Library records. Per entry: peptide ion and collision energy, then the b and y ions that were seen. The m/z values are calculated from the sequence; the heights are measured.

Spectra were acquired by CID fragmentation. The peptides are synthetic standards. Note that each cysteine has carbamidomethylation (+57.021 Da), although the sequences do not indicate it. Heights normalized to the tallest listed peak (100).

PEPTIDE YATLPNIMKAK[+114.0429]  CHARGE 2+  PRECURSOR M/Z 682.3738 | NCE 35
BEGIN PEAKS
235.108; 4% "b2"
261.156; 5% "y1"
332.193; 5% "y2"
336.155; 14% "b3"
409.731; 5% "y6^2"
449.239; 8% "b4"
458.258; 19% "y7^2"
460.288; 8% "y3"
514.800; 7% "y8^2"
516.781; 1% "b9^2"
546.292; 1% "b5"
552.299; 1% "b10^2"
565.324; 6% "y9^2"
591.328; 16% "y4"
600.842; 3% "y10^2"
660.335; 6% "b6"
704.412; 3% "y5"
773.419; 4% "b7"
818.455; 4% "y6"
904.460; 2% "b8"
915.508; 100% "y7"
1028.592; 4% "y8"
1032.555; 4% "b9"
1103.592; 7% "b10"
1129.640; 3% "y9"
END PEAKS

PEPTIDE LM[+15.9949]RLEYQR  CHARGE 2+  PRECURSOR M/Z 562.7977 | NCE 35
BEGIN PEAKS
175.119; 26% "y1"
261.127; 3% "b2"
303.178; 17% "y2"
330.181; 3% "b5^2"
411.713; 6% "b6^2"
417.228; 11% "b3"
432.738; 29% "y6^2"
466.241; 100% "y3"
475.742; 9% "b7^2"
506.256; 14% "y7^2"
595.283; 49% "y4"
659.354; 77% "b5"
708.367; 40% "y5"
822.418; 11% "b6"
864.469; 6% "y6"
950.476; 43% "b7"
END PEAKS

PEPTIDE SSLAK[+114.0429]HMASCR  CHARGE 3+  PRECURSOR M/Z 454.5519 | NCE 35
BEGIN PEAKS
175.071; 12% "b2"
288.155; 4% "b3"
312.633; 4% "y5^2"
335.150; 1% "y2"
359.193; 4% "b4"
369.698; 4% "b6^2"
381.163; 11% "y6^2"
422.182; 11% "y3"
435.219; 34% "b7^2"
470.737; 6% "b8^2"
493.219; 13% "y4"
502.232; 35% "y7^2"
514.253; 16% "b9^2"
537.750; 100% "y8^2"
594.292; 95% "y9^2"
601.330; 2% "b5"
624.259; 23% "y5"
637.808; 6% "y10^2"
738.389; 2% "b6"
761.318; 3% "y6"
END PEAKS

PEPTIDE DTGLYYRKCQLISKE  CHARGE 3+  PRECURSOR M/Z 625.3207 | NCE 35
BEGIN PEAKS
217.082; 5% "b2"
274.103; 4% "b3"
276.155; 3% "y2"
359.211; 5% "y6^2"
363.187; 5% "y3"
387.187; 5% "b4"
435.211; 1% "b7^2"
439.226; 2% "y7^2"
476.271; 5% "y4"
499.259; 1% "b8^2"
503.273; 3% "y8^2"
550.251; 7% "b5"
579.274; 9% "b9^2"
581.324; 22% "y9^2"
589.356; 19% "y5"
643.303; 2% "b10^2"
662.856; 30% "y10^2"
699.845; 5% "b11^2"
713.314; 3% "b6"
717.414; 3% "y6"
744.387; 85% "y11^2"
756.387; 26% "b12^2"
799.903; 7% "b13^2"
800.929; 13% "y12^2"
829.440; 100% "y13^2"
863.951; 50% "b14^2"
869.415; 2% "b7"
877.445; 3% "y7"
879.964; 2% "y14^2"
997.510; 7% "b8"
1005.540; 3% "y8"
END PEAKS

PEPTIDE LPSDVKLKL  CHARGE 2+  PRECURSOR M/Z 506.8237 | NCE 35
BEGIN PEAKS
211.144; 4% "b2"
260.197; 3% "y2"
373.281; 2% "y3"
401.755; 8% "y7^2"
413.203; 4% "b4"
441.276; 43% "b8^2"
450.282; 100% "y8^2"
600.444; 6% "y5"
640.366; 3% "b6"
715.471; 4% "y6"
753.451; 4% "b7"
802.503; 18% "y7"
881.545; 2% "b8"
899.556; 7% "y8"
END PEAKS

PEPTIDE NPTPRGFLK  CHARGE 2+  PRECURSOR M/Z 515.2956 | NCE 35
BEGIN PEAKS
212.103; 15% "b2"
260.197; 4% "y2"
313.151; 5% "b3"
359.224; 2% "y6^2"
385.701; 2% "b7^2"
410.203; 35% "b4"
442.243; 9% "b8^2"
458.274; 100% "y8^2"
464.287; 4% "y4"
717.441; 58% "y6"
770.394; 9% "b7"
818.488; 18% "y7"
883.478; 35% "b8"
915.541; 2% "y8"
END PEAKS

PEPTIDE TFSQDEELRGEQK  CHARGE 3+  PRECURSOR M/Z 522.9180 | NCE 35
BEGIN PEAKS
249.123; 8% "b2"
275.171; 1% "y2"
365.714; 3% "y6^2"
494.757; 4% "y8^2"
552.270; 3% "y9^2"
616.299; 2% "y10^2"
617.337; 2% "y5"
646.791; 1% "b11^2"
659.815; 100% "y11^2"
733.350; 3% "y12^2"
END PEAKS

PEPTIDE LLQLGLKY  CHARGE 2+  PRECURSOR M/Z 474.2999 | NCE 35
BEGIN PEAKS
182.081; 69% "y1"
227.175; 33% "b2"
310.176; 33% "y2"
355.234; 38% "b3"
361.216; 22% "y6^2"
383.763; 53% "b7^2"
417.758; 5% "y7^2"
423.260; 10% "y3"
468.318; 5% "b4"
480.282; 20% "y4"
525.340; 9% "b5"
593.366; 44% "y5"
638.424; 57% "b6"
721.424; 86% "y6"
766.519; 100% "b7"
834.508; 7% "y7"
END PEAKS

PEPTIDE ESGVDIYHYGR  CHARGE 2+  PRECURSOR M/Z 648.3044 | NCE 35
BEGIN PEAKS
217.082; 1% "b2"
232.140; 24% "y2"
274.103; 2% "b3"
348.167; 3% "y5^2"
373.172; 5% "b4"
395.204; 51% "y3"
404.709; 11% "y6^2"
462.222; 14% "y7^2"
488.199; 10% "b5"
511.756; 11% "y8^2"
532.263; 72% "y4"
540.267; 46% "y9^2"
561.249; 4% "b10^2"
583.783; 51% "y10^2"
601.283; 13% "b6"
695.326; 100% "y5"
764.346; 9% "b7"
808.410; 46% "y6"
901.405; 24% "b8"
923.437; 62% "y7"
1022.505; 4% "y8"
1064.468; 34% "b9"
1079.527; 6% "y9"
1121.490; 3% "b10"
1166.559; 1% "y10"
END PEAKS

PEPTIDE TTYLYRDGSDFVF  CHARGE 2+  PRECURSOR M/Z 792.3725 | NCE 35
BEGIN PEAKS
265.155; 4% "y2"
366.166; 3% "b3"
412.223; 2% "y3"
471.719; 2% "y8^2"
479.250; 3% "b4"
527.250; 2% "y4"
529.251; 2% "b9^2"
586.765; 2% "b10^2"
614.282; 3% "y5"
642.313; 10% "b5"
660.299; 48% "b11^2"
671.304; 2% "y6"
691.325; 27% "y11^2"
709.833; 100% "b12^2"
798.414; 5% "b6"
913.441; 4% "b7"
942.432; 7% "y8"
970.463; 5% "b8"
1057.495; 6% "b9"
1105.495; 10% "y9"
1172.522; 10% "b10"
1218.579; 3% "y10"
1319.590; 21% "b11"
1381.642; 2% "y11"
1418.659; 6% "b12"
END PEAKS

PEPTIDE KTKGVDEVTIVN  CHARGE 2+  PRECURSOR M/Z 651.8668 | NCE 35
BEGIN PEAKS
232.129; 5% "y2"
345.213; 1% "y3"
358.245; 2% "b3"
429.240; 2% "b8^2"
446.261; 2% "y4"
479.764; 6% "b9^2"
514.335; 11% "b5"
536.306; 20% "b10^2"
537.295; 13% "y10^2"
545.329; 2% "y5"
585.840; 100% "b11^2"
587.819; 3% "y11^2"
629.362; 17% "b6"
758.404; 4% "b7"
857.473; 14% "b8"
958.520; 10% "b9"
1071.604; 31% "b10"
1073.584; 6% "y10"
1170.673; 3% "b11"
1174.631; 3% "y11"
END PEAKS

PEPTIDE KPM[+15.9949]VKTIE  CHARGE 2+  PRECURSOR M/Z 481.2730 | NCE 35
BEGIN PEAKS
148.060; 7% "y1"
226.155; 7% "b2"
261.145; 13% "y2"
351.204; 3% "b6^2"
362.192; 5% "y3"
373.190; 1% "b3"
407.746; 46% "b7^2"
417.225; 41% "y7^2"
472.259; 100% "b4"
490.287; 4% "y4"
589.356; 5% "y5"
600.354; 46% "b5"
701.401; 9% "b6"
736.391; 5% "y6"
814.486; 12% "b7"
833.444; 25% "y7"
END PEAKS